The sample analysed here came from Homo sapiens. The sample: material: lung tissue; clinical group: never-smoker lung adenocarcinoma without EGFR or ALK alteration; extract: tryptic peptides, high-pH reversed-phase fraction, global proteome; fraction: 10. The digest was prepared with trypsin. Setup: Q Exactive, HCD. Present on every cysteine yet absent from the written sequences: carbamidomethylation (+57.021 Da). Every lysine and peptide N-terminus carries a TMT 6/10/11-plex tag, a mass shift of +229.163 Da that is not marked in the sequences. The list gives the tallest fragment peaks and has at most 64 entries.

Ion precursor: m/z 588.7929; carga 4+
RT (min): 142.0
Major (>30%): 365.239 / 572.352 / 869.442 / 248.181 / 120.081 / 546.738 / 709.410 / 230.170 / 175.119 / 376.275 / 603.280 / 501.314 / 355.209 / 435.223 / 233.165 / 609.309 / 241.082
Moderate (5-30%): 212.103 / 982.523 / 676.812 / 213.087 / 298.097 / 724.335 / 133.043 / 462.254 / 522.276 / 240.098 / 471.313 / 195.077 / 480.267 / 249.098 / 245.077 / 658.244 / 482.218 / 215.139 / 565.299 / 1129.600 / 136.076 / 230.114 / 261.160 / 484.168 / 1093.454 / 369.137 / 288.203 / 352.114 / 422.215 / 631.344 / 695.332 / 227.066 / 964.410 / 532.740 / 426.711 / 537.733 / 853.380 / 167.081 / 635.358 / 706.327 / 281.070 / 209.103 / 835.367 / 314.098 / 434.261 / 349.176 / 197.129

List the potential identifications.
  QEEDSYEIFICHANVIR	very high, 99%

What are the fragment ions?
120.081  F immonium
133.043  C(cam) immonium
136.076  Y immonium
175.119  y1+
230.170  cleaved tag
288.203  y2+
355.209  y6++
369.137  int. CHA
422.215  int. HANV
426.711  y7-NH3++
435.223  y7++
482.218  int. ICHA
501.314  y4+
565.299  y9++
572.352  y5+
709.410  y6+
869.442  y7+
964.410  b6-NH3+
982.523  y8+
1093.454  b7-NH3+
1129.600  y9+